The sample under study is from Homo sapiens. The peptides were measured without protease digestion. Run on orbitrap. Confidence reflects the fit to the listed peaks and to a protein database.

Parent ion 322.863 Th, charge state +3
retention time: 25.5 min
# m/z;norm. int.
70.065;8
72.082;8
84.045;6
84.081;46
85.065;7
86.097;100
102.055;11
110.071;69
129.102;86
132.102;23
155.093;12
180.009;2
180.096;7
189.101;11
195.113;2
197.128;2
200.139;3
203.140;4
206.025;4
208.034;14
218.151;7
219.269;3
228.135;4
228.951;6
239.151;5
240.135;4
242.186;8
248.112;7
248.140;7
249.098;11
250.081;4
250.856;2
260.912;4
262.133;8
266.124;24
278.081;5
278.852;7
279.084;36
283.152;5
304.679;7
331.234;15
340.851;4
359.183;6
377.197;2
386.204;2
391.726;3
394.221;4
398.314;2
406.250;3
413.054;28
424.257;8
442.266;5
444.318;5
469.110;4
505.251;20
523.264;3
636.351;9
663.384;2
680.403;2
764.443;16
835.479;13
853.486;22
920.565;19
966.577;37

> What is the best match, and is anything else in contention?
HQKEIKAL
Estimated confidence: confident, 99%
Competing matches: none in contention

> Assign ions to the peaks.
- 84.045: imm. E-H2O
- 84.081: imm. K-NH3
- 86.097: imm. L/I
- 102.055: imm. E
- 110.071: imm. H
- 132.102: y1
- 189.101: b3-NH3++
- 200.139: internal KA
- 203.140: y2
- 242.186: internal IK
- 248.112: b2-H2O
- 249.098: b2-NH3
- 262.133: b4++
- 266.124: b2
- 331.234: y3
- 377.197: b3-NH3
- 386.204: internal QKE
- 394.221: b3
- 406.250: y7-H2O++
- 442.266: internal EIKA
- 444.318: y4
- 505.251: b4-H2O
- 523.264: b4
- 636.351: b5
- 764.443: b6
- 835.479: b7
- 966.577: precursor

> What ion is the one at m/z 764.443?
Peak at m/z 764.443, assigned b6: the first 6 residues (HQKEIK), charge 1+.

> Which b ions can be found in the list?
b2, b3, b4, b5, b6 and b7.

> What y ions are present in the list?
y1, y2, y3 and y4.

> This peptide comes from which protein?
CAP-Gly domain-containing linker protein 1 (CLIP1, P30622), residues 584 to 591.